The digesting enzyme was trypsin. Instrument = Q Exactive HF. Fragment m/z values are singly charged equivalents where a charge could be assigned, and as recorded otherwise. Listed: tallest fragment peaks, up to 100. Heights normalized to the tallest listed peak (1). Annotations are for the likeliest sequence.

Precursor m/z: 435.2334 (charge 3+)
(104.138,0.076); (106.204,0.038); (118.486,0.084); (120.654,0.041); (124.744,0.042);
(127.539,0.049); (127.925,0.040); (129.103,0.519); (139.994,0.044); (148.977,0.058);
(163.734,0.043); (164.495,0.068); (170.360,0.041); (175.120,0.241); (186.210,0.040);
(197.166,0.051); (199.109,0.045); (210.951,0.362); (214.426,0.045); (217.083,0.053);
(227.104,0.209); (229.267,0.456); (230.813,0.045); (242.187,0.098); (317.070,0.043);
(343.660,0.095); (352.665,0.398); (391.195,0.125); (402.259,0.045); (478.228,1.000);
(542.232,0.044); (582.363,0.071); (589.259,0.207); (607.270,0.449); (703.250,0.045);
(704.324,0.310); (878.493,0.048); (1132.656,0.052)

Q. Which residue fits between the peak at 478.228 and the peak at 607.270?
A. Gap of 129.042 observed, consistent with residue mass 129.043 for glutamate (E).

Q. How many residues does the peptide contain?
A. The peptide has 11 residues.

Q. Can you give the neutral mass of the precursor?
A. It comes to 1302.678 Da, via (m/z − 1.00728) × 3.

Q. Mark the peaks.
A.
y(1) +R: 175.12
y(3) +SE: 391.20
y(4) +S: 478.23
y(5) +E: 607.27
y(6) +P: 704.32
y(6)^2+: 352.67
b(2) +KI: 242.19
y(5)-18: 589.26
y(6)-18^2+: 343.66
b(5)-18: 582.36
internal TP: 199.11
internal ES: 217.08
internal PE: 227.10

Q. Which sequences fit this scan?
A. KIKETPESSER
How sure: firm, 99%